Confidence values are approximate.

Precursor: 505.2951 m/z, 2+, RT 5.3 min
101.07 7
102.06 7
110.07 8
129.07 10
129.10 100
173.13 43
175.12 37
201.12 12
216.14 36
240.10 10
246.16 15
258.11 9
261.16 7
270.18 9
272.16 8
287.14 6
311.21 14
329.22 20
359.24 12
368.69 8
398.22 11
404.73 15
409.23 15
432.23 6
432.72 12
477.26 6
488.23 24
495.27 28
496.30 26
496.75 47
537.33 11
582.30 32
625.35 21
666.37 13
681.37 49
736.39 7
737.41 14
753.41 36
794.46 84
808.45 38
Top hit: SKLVSPHGGK
Confidence: 99%
PTMs: none; Chemical formula: C44H76N14O13; Theoretical neutral mass: 1008.5716 Da; Intensity explained: 44%; Source protein: Sulfate adenylyltransferase (sat, A0A8S0WL52); Protein positions: 3-12; Neutral mass: 1008.576 Da; Order not fixed by the main ion series: S1-K2, G8-K10
Fragment annotation:
y3: 261.16
y4: 398.22
y5: 495.27
y6: 582.30
y7: 681.37
y8: 794.46
b2: 216.14
b3: 329.22
y1-H2O: 129.10
b3-H2O: 311.21
immonium H: 110.07

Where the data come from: The sample derives from Acididesulfobacillus acetoxydans. The sample: strain: DSM 29876; material: cells; medium: anoxic basal medium with glycerol and yeast extract; time: mid-exponential phase; treatment: nitrate as electron acceptor (20 mM nitrate). Proteins were cut into peptides with trypsin. The peptide ions were fragmented by HCD; the mass spectrometer was Orbitrap Exploris 480.